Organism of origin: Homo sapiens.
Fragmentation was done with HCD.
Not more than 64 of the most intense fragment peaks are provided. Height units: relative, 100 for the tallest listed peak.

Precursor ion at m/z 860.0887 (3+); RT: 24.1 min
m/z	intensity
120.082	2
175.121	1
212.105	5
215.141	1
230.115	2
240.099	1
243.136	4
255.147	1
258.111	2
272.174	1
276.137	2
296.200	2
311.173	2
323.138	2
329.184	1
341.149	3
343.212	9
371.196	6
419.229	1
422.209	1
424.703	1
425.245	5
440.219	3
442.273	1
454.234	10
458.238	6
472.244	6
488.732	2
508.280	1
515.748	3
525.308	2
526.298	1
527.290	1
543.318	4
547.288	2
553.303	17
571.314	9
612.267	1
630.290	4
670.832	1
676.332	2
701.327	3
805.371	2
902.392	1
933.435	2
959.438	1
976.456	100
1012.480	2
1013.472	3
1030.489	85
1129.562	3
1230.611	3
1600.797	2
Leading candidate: ETRVESFKLEQTVPGAEEQNTGK via the M+1 peak
Match confidence: 85%
Competing matches: ETRVESFKLEQ(+0.98)TVPGAEEQNTGK, probability 5%
PTMs: none
Share of listed intensity explained: 39%
Bonds covered: 9 of 22
Measured neutral mass: 2577.244 Da (M+1 peak)
Stretches of unproven order: E1-K8, L9-Q11, G15-A16, N20-K23
Labelled peaks, assuming the first:
Imm-F 120.08
int. GAE-H2O 240.10
int. GAE 258.11
int. QTV-H2O 311.17
int. QTV 329.18
int. LEQ 371.20
y4 419.23
int. LEQT 472.24
y10++ 515.75
y5 547.29
int. PGAEEQ 612.27
y13-H2O++ 670.83
y6 676.33
y7 805.37
y9 933.44
y10-H2O 1012.48
y10-NH3 1013.47
y10 1030.49
y11 1129.56
y12 1230.61
y15 1600.80